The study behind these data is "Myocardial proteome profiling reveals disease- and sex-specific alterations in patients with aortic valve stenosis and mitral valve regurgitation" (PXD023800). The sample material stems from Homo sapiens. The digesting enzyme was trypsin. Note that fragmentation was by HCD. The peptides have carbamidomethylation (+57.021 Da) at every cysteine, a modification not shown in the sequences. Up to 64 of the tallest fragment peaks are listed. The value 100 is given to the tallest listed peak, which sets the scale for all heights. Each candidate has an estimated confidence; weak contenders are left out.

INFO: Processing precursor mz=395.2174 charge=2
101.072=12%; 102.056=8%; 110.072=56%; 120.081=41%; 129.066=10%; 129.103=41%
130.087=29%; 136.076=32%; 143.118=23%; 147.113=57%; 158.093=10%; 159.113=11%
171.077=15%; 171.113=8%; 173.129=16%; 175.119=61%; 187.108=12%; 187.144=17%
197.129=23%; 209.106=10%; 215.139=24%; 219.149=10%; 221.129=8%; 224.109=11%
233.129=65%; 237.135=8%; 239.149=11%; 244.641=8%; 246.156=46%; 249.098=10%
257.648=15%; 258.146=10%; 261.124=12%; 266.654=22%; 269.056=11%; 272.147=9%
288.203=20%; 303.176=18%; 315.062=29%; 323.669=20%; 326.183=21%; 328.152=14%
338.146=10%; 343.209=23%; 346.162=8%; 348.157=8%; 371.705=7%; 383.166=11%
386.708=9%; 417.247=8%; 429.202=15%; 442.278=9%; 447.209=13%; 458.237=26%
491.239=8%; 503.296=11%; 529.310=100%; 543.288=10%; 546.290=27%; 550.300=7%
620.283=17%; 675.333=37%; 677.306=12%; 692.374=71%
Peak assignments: 136.076 [Imm-Y], 158.093 [y1-NH3], 175.119 [y1], 233.129 [a2], 246.156 [y2], 261.124 [b2], 326.183 [y3-NH3], 343.209 [y3], 348.157 [b3], 386.708 [precursor-NH3++], 442.278 [y4], 529.310 [y5], 692.374 [y6]
Call: PYSVPAR
How sure: firm
Runners-up: none close
Mods: none
Elemental formula: C36H56N10O10
Theoretical neutral mass: 788.4181 Da
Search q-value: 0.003
Taxon: Homo sapiens
Specificity: one end was not made by the enzyme
Order not fixed by the main ion series: none